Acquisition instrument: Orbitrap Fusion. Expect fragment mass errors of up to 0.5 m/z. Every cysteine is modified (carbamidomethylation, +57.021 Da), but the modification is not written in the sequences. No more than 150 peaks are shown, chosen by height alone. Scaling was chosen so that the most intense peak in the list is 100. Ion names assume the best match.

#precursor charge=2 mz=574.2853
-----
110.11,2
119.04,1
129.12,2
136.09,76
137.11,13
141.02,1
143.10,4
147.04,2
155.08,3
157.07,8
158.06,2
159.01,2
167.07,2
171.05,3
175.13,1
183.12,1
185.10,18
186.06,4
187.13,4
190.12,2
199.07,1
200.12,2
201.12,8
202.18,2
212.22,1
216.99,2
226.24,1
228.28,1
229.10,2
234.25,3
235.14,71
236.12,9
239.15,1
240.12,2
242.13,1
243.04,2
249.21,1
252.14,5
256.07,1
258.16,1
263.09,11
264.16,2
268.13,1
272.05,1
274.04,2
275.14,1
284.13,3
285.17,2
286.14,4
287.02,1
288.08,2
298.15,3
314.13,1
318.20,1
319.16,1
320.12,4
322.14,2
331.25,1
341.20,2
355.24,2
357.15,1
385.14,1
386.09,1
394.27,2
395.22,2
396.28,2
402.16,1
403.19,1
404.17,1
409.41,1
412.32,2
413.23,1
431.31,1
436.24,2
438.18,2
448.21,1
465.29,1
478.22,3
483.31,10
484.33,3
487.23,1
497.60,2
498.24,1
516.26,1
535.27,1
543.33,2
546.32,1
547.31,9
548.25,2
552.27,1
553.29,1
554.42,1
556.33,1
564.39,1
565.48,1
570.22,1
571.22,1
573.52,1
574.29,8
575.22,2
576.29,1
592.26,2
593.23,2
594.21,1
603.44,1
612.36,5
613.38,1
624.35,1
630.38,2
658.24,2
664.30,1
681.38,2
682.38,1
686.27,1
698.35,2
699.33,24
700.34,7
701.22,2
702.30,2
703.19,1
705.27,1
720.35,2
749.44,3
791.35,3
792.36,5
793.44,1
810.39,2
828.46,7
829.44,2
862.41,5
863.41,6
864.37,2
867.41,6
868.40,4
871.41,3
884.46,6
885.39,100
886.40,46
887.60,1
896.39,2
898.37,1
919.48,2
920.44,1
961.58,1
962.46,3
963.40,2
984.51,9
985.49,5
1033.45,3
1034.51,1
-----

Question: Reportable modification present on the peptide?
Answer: Yes, specifically a heavy SILAC label on R10.

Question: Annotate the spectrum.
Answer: y1 185.10, a2 235.14, b2 263.09, y2 298.15, b3 320.12, y3-H2O 394.27, y3 412.32, y4 483.31, y4 isotope 484.33, y5 612.36, y5 isotope 613.38, y6 699.33, y6 isotope 700.34, y7 828.46, y7 isotope 829.44, y8-H2O 867.41, y8 885.39, y8 isotope 886.40, y9 984.51, y9 isotope 985.49

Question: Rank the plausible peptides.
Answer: YVGESEANIR(+10) [0.99]